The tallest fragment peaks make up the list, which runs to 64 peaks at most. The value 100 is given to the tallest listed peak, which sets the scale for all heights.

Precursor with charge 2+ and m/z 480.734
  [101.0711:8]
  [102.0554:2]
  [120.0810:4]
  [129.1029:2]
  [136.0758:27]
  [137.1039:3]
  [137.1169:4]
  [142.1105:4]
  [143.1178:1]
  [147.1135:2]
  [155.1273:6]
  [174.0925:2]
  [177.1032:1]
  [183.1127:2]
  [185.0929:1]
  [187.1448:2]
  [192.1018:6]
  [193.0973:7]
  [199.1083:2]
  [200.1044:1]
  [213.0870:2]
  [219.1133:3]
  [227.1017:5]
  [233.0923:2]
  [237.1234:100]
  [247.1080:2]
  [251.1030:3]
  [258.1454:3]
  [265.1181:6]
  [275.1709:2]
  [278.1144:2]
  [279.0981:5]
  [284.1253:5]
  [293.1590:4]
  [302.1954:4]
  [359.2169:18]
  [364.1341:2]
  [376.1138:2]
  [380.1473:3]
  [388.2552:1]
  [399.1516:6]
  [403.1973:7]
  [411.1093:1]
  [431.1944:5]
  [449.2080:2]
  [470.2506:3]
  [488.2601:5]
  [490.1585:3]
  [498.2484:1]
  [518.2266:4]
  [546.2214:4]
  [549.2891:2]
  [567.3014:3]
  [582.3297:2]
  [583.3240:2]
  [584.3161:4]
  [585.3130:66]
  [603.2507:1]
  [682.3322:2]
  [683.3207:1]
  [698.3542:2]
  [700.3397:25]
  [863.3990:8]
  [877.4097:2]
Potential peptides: unidentified

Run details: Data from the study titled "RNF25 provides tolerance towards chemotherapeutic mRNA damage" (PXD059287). The sample originates from Homo sapiens. The study asks how cells tolerate RNA damage caused by the chemotherapeutic nucleoside analogue azacytidine, and identifies RNF25 as a resistance factor and GCN1/GCN2 as mediators of the integrated stress response. Triple-SILAC-labelled HAP1 cells of different genotypes (control AAVS, RNF25, GCN1 or GCN2 knockout) were treated with cytidine or azacytidine for 4 hours. Labels were pooled, and ubiquitylome (diGly) and phosphoproteome enrichments were analysed. Proteolytic enzyme: trypsin. MS2 spectra: HCD, acquired on Q Exactive Plus.